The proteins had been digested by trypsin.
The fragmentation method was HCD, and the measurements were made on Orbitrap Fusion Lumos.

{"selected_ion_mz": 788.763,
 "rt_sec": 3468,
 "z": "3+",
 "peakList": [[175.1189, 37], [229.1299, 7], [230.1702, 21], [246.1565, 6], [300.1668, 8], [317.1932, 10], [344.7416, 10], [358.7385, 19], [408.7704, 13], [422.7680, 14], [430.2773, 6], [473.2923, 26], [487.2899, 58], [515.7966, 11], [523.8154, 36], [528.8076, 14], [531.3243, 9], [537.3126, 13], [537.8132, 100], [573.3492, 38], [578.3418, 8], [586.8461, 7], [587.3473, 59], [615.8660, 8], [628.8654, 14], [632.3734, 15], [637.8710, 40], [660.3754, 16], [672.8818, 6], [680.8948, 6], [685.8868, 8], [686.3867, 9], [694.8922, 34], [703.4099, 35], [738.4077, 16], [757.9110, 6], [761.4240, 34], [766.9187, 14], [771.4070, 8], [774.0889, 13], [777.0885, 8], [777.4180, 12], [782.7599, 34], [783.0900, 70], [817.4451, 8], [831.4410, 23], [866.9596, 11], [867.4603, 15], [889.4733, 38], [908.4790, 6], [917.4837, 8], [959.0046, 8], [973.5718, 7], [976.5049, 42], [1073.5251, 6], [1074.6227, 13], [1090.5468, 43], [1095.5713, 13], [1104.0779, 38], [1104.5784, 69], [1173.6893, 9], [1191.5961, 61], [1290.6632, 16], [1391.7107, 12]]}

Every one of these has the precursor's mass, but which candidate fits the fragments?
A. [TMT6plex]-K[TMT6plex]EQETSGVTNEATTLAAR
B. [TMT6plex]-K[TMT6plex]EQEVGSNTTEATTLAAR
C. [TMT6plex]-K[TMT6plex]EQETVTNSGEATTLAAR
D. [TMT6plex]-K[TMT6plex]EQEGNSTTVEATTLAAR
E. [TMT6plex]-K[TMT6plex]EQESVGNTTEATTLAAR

Result: C, [TMT6plex]-K[TMT6plex]EQETVTNSGEATTLAAR. Compare the matched b and y ions: 20 for A, 17 for B, 28 for C, 18 for D and 17 for E.

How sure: very high
Interpreted peaks:
y1+: 175.12
y2+: 246.16
y3+: 317.19
y4+: 430.28
y5+: 531.32
y6+: 632.37
y7+: 703.41
y9+: 889.47
y10+: 976.50
y11+: 1090.55
y12+: 1191.60
y13+: 1290.66
y14+: 1391.71
b2++: 358.74
b3++: 422.77
b4+: 973.57
b4++: 487.29
b5+: 1074.62
b5++: 537.81
b6+: 1173.69
b6++: 587.35
b7++: 637.87
b8++: 694.89
b9++: 738.41
b10++: 766.92
b11++: 831.44
b12++: 866.96
b13++: 917.48
y2-NH3+: 229.13
y3-NH3+: 300.17
y7-NH3+: 686.39
y11-NH3+: 1073.53
b5-H2O++: 528.81
b6-H2O++: 578.34
b7-H2O++: 628.87
b8-H2O++: 685.89
b10-H2O++: 757.91
b13-H2O++: 908.48
b14-H2O++: 959.00
prec-H2O+++: 782.76
prec-NH3+++: 783.09
tag ion: 230.17
b12++ 13C: 867.46